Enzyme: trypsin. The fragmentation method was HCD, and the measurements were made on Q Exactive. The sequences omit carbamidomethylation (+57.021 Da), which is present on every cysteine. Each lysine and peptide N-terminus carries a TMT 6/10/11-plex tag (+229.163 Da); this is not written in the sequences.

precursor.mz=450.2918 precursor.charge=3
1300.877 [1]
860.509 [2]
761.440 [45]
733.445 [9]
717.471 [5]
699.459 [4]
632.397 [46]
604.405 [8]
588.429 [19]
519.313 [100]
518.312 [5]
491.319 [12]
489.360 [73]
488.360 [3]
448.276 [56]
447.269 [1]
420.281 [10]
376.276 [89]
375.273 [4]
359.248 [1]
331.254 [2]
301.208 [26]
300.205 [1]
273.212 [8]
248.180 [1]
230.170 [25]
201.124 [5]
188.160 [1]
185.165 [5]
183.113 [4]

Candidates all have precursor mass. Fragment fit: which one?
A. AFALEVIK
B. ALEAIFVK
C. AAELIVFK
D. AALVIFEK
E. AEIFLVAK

Option A: AFALEVIK. b and y ions with a match: 10 for A, 2 for B, 2 for C, 2 for D and 2 for E.

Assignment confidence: 0.99
Fragment ions: 230.17 = intact tag, 273.21 = a1, 301.21 = b1, 359.25 = y1-NH3, 376.28 = y1, 420.28 = a2, 448.28 = b2, 489.36 = y2, 491.32 = a3, 519.31 = b3, 588.43 = y3, 604.41 = a4, 632.40 = b4, 699.46 = y4-H2O, 717.47 = y4, 733.45 = a5, 761.44 = b5, 860.51 = b6